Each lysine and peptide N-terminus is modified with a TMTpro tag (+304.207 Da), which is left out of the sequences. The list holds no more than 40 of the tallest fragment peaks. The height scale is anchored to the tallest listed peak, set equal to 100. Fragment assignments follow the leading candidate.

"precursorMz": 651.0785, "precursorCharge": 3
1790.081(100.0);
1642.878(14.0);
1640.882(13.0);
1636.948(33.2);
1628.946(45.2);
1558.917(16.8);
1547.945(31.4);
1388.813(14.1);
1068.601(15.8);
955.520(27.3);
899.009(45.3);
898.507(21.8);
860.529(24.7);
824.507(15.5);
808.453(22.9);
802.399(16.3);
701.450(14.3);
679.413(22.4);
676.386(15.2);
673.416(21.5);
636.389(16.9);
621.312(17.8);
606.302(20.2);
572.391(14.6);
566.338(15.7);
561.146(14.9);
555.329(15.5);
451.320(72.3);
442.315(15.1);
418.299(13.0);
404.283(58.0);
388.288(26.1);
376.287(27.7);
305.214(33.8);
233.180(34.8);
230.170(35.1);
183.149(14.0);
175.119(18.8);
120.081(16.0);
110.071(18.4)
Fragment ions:
451.32	y1 +K
442.32	y2^2+ +K
572.39	y4^2+ +FI
1547.95	y7 +FQE
404.28	b1 +V
679.41	b3 +FQ
808.45	b4 +E
955.52	b5 +F
1068.60	b6 +I
376.29	a1
120.08	imm. F
305.21	whole tag
Peptide matches:
- VFQEFIKK [0.99]
Mods: only the fixed ones
Chemical formula: C75[13C]21H154N14[15N]6O21
Theoretical neutral mass: 1950.2124 Da
Precursor error: +0.6 ppm
Matched intensity: 35%
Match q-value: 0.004
Stretches of unproven order: F2-Q3

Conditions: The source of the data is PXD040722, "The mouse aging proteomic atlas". The sample was obtained from Mus musculus. The sample: strain: C57BL/6J; genotype: wild type; mixed in run: ages 6, 15, 24 and 30 months. The enzyme used for digestion was trypsin. MS/MS acquired on Orbitrap Fusion Lumos.